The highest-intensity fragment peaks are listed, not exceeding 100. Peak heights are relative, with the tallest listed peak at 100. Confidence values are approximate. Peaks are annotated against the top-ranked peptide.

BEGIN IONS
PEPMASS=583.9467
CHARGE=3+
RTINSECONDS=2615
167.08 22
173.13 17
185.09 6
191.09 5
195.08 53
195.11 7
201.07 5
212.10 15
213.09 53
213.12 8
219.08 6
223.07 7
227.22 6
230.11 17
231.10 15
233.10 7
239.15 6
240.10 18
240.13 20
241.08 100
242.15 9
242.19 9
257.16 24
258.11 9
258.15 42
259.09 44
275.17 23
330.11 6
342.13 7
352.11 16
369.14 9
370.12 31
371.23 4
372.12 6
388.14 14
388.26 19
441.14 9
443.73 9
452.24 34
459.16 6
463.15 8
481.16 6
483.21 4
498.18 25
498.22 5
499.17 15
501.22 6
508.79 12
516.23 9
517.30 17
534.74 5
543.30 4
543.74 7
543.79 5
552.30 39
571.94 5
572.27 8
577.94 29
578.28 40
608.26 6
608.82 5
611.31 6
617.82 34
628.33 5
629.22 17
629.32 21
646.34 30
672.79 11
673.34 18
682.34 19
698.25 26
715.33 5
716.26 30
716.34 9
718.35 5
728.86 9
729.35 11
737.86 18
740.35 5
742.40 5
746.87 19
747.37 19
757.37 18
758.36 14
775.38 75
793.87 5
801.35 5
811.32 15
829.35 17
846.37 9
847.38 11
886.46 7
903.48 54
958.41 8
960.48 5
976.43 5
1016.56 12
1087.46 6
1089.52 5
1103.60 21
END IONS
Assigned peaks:
* 275.17 = y_2 +QK
* 388.26 = y_3 +L
* 517.30 = y_4 +E
* 646.34 = y_5 +E
* 775.38 = y_6 +E
* 903.48 = y_7 +K
* 452.24 = y_7 2+
* 1016.56 = y_8 +L
* 508.79 = y_8 2+
* 1103.60 = y_9 +S
* 552.30 = y_9 2+
* 617.82 = y_10 2+ +M
* 682.34 = y_11 2+ +E
* 746.87 = y_12 2+ +E
* 258.11 = b_2 +QE
* 257.16 = y_2-H2O
* 258.15 = y_2-NH3
* 371.23 = y_3-NH3
* 628.33 = y_5-H2O
* 629.32 = y_5-NH3
* 757.37 = y_6-H2O
* 758.36 = y_6-NH3
* 886.46 = y_7-NH3
* 443.73 = y_7-NH3 2+
* 543.30 = y_9-H2O 2+
* 543.79 = y_9-NH3 2+
* 608.82 = y_10-H2O 2+
* 673.34 = y_11-H2O 2+
* 737.86 = y_12-H2O 2+
* 240.10 = b_2-H2O
* 241.08 = b_2-NH3
* 369.14 = b_3-H2O
* 370.12 = b_3-NH3
* 498.18 = b_4-H2O
* 499.17 = b_4-NH3
* 629.22 = b_5-H2O
* 716.26 = b_6-H2O
* 829.35 = b_7-H2O
* 958.41 = b_8-NH3
* 1087.46 = b_9-NH3
* 543.74 = b_9-H2O 2+
* 608.26 = b_10-H2O 2+
* 672.79 = b_11-H2O 2+
* 230.11 = a_2
* 577.94 = parent-H2O 3+
* 578.28 = parent-NH3 3+
* 191.09 = internal MS-CO
* 201.07 = internal MS-H2O
* 219.08 = internal MS
* 231.10 = internal EE-CO
* 242.15 = internal LQ
* 242.19 = internal LK
* 259.09 = internal EE
* 388.14 = internal EEE
* 501.22 = internal EEEL
* 516.23 = internal KEEE
* 747.37 = y_12 2+ isotope
Best match: QEEEMSLKEEELQK
Assignment confidence: 99%
Alternatives: nothing close
PTMs: none
Formula: C72H120N18O30S
Theoretical neutral mass: 1748.8138 Da
Share of listed intensity explained: 71%
Bond coverage: 11 of 13
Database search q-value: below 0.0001
Source protein: Myosin-11a isoform X1 (myh11a, A0A8M9QFE6)
Protein positions: 857-870
Protein's organism: Danio rerio

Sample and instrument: The material is from Danio rerio. Digested with trypsin. Fragmentation used: HCD.